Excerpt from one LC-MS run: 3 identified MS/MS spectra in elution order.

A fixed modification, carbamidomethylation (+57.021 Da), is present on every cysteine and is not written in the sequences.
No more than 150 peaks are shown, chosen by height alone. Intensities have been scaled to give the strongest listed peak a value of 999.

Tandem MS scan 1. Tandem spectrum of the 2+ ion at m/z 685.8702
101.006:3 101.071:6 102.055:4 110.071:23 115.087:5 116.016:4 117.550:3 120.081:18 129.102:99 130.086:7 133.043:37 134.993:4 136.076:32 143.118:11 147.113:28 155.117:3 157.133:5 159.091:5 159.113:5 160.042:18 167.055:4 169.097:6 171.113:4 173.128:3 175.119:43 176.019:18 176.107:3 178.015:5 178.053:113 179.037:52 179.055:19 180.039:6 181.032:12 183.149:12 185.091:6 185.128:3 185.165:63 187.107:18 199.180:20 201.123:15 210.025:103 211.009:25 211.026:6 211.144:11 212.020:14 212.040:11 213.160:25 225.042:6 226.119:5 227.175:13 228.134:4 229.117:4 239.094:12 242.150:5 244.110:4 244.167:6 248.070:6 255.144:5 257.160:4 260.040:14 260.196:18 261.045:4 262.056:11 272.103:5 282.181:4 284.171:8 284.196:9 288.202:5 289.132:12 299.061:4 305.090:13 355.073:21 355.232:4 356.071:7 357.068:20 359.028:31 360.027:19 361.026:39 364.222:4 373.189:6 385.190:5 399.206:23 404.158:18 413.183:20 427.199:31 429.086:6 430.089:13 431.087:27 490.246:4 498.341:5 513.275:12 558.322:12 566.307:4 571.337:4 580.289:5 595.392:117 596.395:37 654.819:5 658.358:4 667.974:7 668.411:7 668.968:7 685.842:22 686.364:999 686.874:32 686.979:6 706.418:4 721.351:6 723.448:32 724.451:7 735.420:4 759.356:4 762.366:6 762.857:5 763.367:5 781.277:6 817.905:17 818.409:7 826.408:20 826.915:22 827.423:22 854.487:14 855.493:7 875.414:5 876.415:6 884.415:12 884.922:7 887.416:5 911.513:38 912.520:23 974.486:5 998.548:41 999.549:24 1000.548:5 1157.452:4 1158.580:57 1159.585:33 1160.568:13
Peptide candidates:
1. LVCSGMQPPLIR (firm, 99%)
Interpreted peaks:
175.12  y1
288.20  y2
498.34  y4
595.39  y5
723.45  y6
854.49  y7
911.51  y8
998.55  y9
1158.58  y10
213.16  b2
373.19  b3
706.42  y6-NH3
185.17  a2
305.09  internal CSG
404.16  internal VCSG
101.07  imm. Q
133.04  imm. C(cam)
596.40  y5 13C
724.45  y6 13C
855.49  y7 13C
912.52  y8 13C
999.55  y9 13C
1000.55  y9 13C2
1159.59  y10 13C

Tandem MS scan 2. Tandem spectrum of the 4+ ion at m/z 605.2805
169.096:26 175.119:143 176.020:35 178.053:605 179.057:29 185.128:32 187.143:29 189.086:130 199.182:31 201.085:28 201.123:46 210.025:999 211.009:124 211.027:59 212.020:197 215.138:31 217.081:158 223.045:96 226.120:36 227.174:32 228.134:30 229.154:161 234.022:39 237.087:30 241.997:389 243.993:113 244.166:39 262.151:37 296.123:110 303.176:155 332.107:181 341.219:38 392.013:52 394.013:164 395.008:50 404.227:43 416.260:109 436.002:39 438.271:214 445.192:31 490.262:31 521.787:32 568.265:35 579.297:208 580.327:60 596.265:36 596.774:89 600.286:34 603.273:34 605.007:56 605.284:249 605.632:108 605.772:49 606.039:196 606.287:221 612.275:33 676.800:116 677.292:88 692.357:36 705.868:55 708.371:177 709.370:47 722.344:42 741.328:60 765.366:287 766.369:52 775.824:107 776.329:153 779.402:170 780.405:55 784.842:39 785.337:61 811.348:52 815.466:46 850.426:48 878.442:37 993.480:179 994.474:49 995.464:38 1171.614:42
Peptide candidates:
1. FDQHSGEHLTAEESAAEYLQR (good, 90%)
Interpreted peaks:
175.12  y1
303.18  y2
416.26  y3
708.37  y5
779.40  y6
850.43  y7
612.28  b11++
676.80  b12++
741.33  b13++
784.84  b14++
603.27  b11-H2O++
775.82  b14-H2O++
776.33  b14-NH3++
811.35  b15-H2O++
709.37  y5 13C
780.41  y6 13C
785.34  b14++ 13C

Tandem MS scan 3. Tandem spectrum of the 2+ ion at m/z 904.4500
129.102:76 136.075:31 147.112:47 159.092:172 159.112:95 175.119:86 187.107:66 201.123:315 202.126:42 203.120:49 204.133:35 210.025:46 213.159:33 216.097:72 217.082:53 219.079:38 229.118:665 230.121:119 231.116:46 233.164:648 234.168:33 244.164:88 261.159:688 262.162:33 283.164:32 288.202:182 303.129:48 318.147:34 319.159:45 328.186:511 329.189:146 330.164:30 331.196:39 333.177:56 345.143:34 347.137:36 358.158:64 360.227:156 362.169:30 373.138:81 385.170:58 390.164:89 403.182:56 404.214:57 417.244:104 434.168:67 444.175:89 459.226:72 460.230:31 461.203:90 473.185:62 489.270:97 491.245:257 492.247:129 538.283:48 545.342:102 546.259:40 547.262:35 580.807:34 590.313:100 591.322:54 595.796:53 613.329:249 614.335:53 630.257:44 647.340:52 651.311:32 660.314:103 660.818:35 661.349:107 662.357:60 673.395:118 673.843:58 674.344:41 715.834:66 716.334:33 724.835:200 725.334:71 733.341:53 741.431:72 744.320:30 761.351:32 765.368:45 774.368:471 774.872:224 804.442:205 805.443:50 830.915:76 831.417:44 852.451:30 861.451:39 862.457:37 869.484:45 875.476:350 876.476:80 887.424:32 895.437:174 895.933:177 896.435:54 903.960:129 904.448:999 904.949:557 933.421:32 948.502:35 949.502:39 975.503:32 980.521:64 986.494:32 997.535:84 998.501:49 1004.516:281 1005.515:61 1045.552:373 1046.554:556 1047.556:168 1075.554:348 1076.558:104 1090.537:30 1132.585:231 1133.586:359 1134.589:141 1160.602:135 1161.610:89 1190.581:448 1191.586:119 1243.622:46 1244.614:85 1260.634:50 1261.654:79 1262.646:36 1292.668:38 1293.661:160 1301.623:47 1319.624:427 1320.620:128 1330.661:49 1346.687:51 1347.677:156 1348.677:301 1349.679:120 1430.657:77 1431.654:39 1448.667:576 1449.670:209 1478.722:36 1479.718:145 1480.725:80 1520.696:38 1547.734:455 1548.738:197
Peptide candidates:
1. FIVEEDAEAMQKELR (firm, 99%)
Interpreted peaks:
175.12  y1
288.20  y2
417.24  y3
545.34  y4
673.40  y5
804.44  y6
875.48  y7
1004.52  y8
1075.55  y9
538.28  y9++
1190.58  y10
595.80  y10++
1319.62  y11
660.31  y11++
1448.67  y12
724.84  y12++
1547.73  y13
774.37  y13++
830.92  y14++
261.16  b2
360.23  b3
489.27  b4
733.34  b6
933.42  b8
1520.70  b13
1301.62  y11-H2O
651.31  y11-H2O++
1430.66  y12-H2O
715.83  y12-H2O++
765.37  y13-H2O++
233.16  a2
895.44  precursor-H2O++
904.45  precursor++
201.12  internal VE-CO
213.16  internal IV
229.12  internal VE
358.16  internal VEE
473.19  internal VEED
202.13  internal VE-CO 13C
230.12  internal VE 13C
234.17  a2 13C
262.16  b2 13C
660.82  y11++ 13C
716.33  y12-H2O++ 13C
725.33  y12++ 13C
774.87  y13++ 13C
805.44  y6 13C
831.42  y14++ 13C
876.48  y7 13C
895.93  precursor-H2O++ 13C
896.44  precursor-H2O++ 13C2
904.95  precursor++ 13C
1005.52  y8 13C
1076.56  y9 13C
1191.59  y10 13C
1320.62  y11 13C
1431.65  y12-H2O 13C
1449.67  y12 13C
1548.74  y13 13C

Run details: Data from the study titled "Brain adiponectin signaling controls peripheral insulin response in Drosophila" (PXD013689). Species sampled: Drosophila melanogaster. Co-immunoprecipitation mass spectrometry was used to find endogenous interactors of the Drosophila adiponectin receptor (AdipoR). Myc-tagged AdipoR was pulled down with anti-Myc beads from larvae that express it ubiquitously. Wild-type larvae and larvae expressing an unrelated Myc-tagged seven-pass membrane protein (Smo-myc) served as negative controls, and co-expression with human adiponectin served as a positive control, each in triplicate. The sample: material: whole larvae lysate; extract: anti-Myc immunoprecipitation. The digest was prepared with trypsin. MS/MS acquired on Q Exactive.